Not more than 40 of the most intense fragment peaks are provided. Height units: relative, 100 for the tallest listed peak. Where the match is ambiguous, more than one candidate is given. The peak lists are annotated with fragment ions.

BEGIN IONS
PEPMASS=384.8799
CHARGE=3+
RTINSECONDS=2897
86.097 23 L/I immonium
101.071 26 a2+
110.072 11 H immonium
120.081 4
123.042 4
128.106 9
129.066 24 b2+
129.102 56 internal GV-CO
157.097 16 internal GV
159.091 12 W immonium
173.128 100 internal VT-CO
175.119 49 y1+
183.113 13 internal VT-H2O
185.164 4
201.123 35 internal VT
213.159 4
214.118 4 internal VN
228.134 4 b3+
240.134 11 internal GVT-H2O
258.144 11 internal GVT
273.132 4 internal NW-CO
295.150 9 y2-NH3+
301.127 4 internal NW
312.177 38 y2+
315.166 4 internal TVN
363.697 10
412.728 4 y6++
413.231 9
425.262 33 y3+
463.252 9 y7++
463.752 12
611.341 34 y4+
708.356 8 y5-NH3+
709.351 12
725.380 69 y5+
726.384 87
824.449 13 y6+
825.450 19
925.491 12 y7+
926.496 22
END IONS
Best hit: AGVTVNWLHR
Assignment confidence: near certain
Close rivals: none
Formula: C52H81N17O13
Monoisotopic mass: 1151.6200 Da
Intensity explained: 77%
Backbone bonds with an ion: 8 of 9
Protein match: Methyltransferase domain-containing protein (RAM_06735, A0A9R0U6Q4)
Location: 91-100
Organism: Amycolatopsis mediterranei
Residues whose order the peaks leave open: A1-G2

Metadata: Species of origin: Amycolatopsis mediterranei S699. The protease here was trypsin. These spectra were measured on Q Exactive.